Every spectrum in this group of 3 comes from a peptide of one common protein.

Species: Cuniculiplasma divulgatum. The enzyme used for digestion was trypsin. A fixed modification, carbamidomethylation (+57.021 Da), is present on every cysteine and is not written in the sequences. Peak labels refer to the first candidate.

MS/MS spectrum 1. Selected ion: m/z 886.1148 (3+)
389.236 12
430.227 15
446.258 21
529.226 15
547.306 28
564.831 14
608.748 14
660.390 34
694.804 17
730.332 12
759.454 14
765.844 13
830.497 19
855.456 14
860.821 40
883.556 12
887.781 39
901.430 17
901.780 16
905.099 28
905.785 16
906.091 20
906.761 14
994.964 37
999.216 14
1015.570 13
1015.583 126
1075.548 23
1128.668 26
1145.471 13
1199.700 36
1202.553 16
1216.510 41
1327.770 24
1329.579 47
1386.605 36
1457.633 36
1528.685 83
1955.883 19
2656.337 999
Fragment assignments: {"y3": 389.236, "y4": 446.258, "y5": 547.306, "y6": 660.390, "y7": 759.454, "y8": 830.497, "y10": 1015.583, "y11": 1128.668, "y11++": 564.831, "y12": 1199.700, "y14": 1327.770, "b6": 529.226, "b11": 1145.471, "b12": 1216.510, "b13": 1329.579, "b14": 1386.605, "b15": 1457.633, "b16": 1528.685, "parent": 2656.337}
Possible identities:
- AEGGVDPMECVAIGAAIQGAVLTGEIK - 99%

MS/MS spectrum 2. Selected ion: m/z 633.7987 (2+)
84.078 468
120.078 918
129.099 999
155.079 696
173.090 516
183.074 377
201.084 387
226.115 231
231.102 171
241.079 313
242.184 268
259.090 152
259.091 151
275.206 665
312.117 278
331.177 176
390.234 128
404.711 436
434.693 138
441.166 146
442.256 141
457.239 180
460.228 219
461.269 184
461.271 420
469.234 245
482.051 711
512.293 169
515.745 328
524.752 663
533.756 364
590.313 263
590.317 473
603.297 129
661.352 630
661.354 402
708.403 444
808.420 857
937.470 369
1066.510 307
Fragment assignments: {"y2": 275.206, "y3": 390.234, "y4": 461.271, "y5": 590.313, "y6": 661.352, "y6++": 331.177, "y7": 808.420, "y7++": 404.711, "y8": 937.470, "y8++": 469.234, "y9": 1066.510, "y9++": 533.756, "b2": 201.084, "y8-H2O++": 460.228, "y9-H2O++": 524.752, "b2-H2O": 183.074, "b3-H2O": 312.117, "b4-H2O": 441.166, "a2": 173.090, "int(EE)": 259.091}
Possible identities:
- EAEEFAEADKK - 99%

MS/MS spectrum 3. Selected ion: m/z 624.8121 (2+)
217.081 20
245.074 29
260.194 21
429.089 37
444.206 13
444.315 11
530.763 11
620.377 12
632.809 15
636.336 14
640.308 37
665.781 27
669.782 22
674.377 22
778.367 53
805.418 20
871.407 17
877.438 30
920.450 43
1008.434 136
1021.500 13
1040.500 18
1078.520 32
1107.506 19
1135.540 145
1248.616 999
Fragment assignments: {"y2": 260.194, "y4": 444.315, "y6": 674.377, "y7": 805.418, "y8": 920.450, "y9": 1021.500, "y10": 1078.520, "y11": 1135.540, "b5": 444.206, "y10-H2O++": 530.763, "parent": 1248.616}
Possible identities:
- LGGTDMDDAIIK - 99%

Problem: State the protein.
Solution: Chaperone protein DnaK (dnaK, A0A1N5UXW8).

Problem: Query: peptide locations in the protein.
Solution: LGGTDMDDAIIK (203-214), AEGGVDPMECVAIGAAIQGAVLTGEIK (337-363), EAEEFAEADKK (494-504).

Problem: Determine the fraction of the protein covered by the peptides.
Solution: Of 612 residues, they cover 50 (8%).